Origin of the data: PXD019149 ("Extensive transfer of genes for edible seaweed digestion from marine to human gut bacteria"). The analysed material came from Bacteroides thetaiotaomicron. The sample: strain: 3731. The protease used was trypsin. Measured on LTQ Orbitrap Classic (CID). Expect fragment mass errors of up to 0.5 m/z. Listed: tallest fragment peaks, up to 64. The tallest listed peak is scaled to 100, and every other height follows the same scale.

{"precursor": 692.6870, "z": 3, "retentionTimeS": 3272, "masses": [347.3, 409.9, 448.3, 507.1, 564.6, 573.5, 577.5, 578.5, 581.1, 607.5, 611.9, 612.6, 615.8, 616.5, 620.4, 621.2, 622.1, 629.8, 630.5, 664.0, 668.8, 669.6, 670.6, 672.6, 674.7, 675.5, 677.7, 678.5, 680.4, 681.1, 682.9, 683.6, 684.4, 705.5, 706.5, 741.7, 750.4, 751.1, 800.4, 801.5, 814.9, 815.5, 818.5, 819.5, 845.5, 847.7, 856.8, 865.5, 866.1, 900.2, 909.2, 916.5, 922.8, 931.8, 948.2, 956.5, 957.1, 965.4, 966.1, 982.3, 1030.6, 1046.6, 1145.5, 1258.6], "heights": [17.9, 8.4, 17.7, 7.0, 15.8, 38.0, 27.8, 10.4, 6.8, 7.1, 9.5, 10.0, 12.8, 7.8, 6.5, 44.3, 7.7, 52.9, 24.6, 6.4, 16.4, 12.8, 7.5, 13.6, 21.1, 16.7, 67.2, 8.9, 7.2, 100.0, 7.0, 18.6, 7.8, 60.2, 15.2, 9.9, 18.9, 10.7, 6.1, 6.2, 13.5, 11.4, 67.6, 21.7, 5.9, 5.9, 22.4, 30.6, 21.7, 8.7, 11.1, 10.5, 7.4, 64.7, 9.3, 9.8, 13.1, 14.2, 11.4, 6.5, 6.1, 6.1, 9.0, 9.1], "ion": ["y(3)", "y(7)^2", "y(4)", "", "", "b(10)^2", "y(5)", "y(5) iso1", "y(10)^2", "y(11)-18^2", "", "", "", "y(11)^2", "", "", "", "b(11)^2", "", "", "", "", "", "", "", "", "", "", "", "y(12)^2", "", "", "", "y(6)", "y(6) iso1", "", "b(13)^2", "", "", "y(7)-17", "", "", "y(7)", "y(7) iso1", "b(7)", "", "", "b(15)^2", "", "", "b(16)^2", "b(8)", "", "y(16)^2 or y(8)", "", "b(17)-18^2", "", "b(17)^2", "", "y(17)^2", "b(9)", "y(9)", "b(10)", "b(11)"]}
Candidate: LTTDREEANDLLQETSLK (confidence 0.99)
Chemical formula: C86H146N24O35
Error: +0.4 ppm
Matched intensity: 57%
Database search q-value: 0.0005
Order taken from the database: T2-E6